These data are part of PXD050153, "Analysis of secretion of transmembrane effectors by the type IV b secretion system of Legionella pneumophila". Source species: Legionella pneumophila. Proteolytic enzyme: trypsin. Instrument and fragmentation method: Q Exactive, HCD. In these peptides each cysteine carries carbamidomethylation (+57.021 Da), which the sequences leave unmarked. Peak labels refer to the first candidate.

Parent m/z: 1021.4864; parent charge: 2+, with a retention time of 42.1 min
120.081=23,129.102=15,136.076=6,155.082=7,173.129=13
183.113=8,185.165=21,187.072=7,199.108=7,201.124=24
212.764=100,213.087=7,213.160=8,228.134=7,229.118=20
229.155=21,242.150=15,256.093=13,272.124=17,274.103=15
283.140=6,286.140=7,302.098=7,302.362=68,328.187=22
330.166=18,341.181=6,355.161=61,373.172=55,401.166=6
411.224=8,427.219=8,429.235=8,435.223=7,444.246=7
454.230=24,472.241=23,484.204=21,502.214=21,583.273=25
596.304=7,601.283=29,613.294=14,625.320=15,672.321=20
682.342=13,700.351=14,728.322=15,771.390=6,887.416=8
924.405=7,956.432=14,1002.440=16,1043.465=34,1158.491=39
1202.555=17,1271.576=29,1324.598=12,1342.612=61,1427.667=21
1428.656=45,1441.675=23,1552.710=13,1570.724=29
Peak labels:
mz,ion
613.294,y6
728.322,y7 +D
956.432,y9 +VE
1043.465,y10 +S
1158.491,y11 +D
1271.576,y12 +L
1342.612,y13 +A
1441.675,y14 +V
1570.724,y15 +E
272.124,b3 +VGD
373.172,b4 +T
472.241,b5 +V
601.283,b6 +E
700.351,b7 +V
771.390,b8 +A
1324.598,y13-H2O
1552.710,y15-H2O
355.161,b4-H2O
454.230,b5-H2O
583.273,b6-H2O
682.342,b7-H2O
129.102,a2
444.246,a5
173.129,int. TV-CO
183.113,int. TV-H2O
187.072,int. GE
201.124,int. TV
229.118,int. VE
256.093,int. GDT-H2O
274.103,int. GDT
302.098,int. EDG
328.187,int. VEV
330.166,int. TVE
401.166,int. VEDG
429.235,int. TVEV
Candidate sequences:
1. VGDTVEVALDSVEDGHGETL, probability 99%
Molecular formula: C85H136N22O36
Mass error: +4.6 ppm
Cleavages seen: 11 of 19
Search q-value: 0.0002
Neutral mass: 2040.958 Da
Cleavage: one end was not made by the enzyme
Order not fixed by the main ion series: V1-D3, V12-E13, G15-L20